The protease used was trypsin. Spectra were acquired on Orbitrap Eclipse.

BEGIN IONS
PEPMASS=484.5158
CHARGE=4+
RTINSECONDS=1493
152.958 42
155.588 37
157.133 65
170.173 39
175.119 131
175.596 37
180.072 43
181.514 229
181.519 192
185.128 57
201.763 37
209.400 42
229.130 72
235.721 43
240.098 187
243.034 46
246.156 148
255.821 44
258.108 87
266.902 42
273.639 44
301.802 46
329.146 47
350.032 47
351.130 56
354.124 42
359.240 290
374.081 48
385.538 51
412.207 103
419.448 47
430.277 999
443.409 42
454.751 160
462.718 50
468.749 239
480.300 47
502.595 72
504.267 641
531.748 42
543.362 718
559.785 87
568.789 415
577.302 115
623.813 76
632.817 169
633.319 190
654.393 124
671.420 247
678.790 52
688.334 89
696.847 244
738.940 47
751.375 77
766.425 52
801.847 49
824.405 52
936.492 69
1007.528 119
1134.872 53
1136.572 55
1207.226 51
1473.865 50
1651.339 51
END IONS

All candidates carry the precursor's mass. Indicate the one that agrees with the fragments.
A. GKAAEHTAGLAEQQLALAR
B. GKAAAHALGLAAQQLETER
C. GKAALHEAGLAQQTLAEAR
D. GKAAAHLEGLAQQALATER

Choose A, GKAAEHTAGLAEQQLALAR. The counts of b and y ions that match are 16 for A, 1 for B, 2 for C and 1 for D.

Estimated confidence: 0.99
Fragment ions:
175.119	y1
246.156	y2
359.240	y3
430.277	y4
543.362	y5
671.420	y6
412.207	b9^2
936.492	b10
468.749	b10^2
1007.528	b11
504.267	b11^2
1136.572	b12
568.789	b12^2
632.817	b13^2
696.847	b14^2
502.595	b15^3
229.130	y2-NH3
654.393	y6-NH3
559.785	b12-H2O^2
623.813	b13-H2O^2
688.334	b14-NH3^2
157.133	internal LA-CO
185.128	internal LA
240.098	internal EQ-H2O
258.108	internal EQ
329.146	internal AEQ
633.319	b13^2 isotope